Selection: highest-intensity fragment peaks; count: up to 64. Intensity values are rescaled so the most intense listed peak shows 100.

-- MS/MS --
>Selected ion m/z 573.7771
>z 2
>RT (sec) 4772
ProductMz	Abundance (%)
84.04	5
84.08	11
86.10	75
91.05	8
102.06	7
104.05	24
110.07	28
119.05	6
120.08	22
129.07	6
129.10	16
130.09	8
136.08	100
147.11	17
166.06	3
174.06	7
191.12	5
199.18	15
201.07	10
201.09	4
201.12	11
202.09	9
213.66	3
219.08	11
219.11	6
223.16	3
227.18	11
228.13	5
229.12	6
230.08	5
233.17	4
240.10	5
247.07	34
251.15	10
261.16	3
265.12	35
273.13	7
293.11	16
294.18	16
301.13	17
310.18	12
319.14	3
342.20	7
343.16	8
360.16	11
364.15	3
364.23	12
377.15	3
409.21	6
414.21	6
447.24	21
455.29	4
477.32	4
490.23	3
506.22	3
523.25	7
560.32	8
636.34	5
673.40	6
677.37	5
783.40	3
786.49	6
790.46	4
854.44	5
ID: YEAFLNDFK
Chance of being right: 99%
Molecular formula: C55H75N11O16; Calculated mass: 1145.5393 Da; Precursor mass error: +0.3 ppm; Explained intensity: 54%; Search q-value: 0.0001
Labelled peaks: y1 at 147.11, y2 at 294.18, y3 at 409.21, y4 at 523.25, y5 at 636.34, y6 at 783.40, y7 at 854.44, b2 at 293.11, b3 at 364.15, y1-H2O at 129.10, y1-NH3 at 130.09, y4-NH3 at 506.22, a2 at 265.12, int. AF-CO at 191.12, int. EA at 201.09, int. AF at 219.11, int. LN at 228.13, int. ND at 230.08, int. FL-CO at 233.17, int. FL at 261.16, int. LND at 343.16, int. NDF at 377.15, int. FLND at 490.23, E-H2O immonium at 84.04, K-NH3 immonium at 84.08, L/I immonium at 86.10, E immonium at 102.06, F immonium at 120.08, Y immonium at 136.08

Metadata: Source species: Staphylococcus aureus. Proteolytic enzyme: trypsin. The data come from Q Exactive HF.